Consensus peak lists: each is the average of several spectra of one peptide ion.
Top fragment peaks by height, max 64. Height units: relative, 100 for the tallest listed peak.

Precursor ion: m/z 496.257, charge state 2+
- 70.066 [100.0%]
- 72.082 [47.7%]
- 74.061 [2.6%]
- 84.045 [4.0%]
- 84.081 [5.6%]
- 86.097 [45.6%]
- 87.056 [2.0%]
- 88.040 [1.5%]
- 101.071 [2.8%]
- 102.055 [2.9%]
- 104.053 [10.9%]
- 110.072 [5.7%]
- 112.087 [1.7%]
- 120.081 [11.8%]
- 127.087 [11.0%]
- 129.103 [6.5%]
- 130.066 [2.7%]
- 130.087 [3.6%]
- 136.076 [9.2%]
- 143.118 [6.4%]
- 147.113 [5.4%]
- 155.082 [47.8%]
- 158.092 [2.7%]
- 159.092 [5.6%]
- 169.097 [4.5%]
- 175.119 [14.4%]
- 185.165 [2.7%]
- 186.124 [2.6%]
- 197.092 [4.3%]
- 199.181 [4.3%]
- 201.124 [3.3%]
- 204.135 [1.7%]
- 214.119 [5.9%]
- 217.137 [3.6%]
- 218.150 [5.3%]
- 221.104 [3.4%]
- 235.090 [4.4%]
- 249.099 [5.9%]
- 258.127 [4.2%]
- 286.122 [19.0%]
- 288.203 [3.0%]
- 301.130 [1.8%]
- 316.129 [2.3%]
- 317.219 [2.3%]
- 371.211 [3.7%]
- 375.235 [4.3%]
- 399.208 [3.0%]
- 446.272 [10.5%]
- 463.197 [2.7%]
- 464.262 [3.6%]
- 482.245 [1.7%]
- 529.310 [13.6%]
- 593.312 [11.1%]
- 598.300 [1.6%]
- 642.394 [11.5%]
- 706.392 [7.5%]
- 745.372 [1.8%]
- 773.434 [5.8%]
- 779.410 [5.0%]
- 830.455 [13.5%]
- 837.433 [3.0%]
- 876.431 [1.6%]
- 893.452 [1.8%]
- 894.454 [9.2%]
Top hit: PGMLM(ox)ASLR - almost certain, 99%
Species: Escherichia coli; Residues whose order the peaks leave open: none
Labelled peaks: 70.066 imm(P), 86.097 imm(L/I), 104.053 imm(M), 112.087 imm(R-NH3), 127.087 a2, 155.082 b2, 158.092 y1-NH3, 175.119 y1, 201.124 SL internal, 258.127 a3, 286.122 b3, 288.203 y2, 371.211 a4, 375.235 y3, 399.208 b4, 446.272 y4, 463.197 MLM(ox)A internal, 464.262 precursor-CH4SO++, 482.245 b5-CH4SO, 529.310 y5-CH4SO, 593.312 y5, 642.394 y6-CH4SO, 706.392 y6, 773.434 y7-CH4SO, 830.455 y8-CH4SO, 837.433 y7, 894.454 y8

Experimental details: Sample: Escherichia coli. Fragmentation technique: HCD.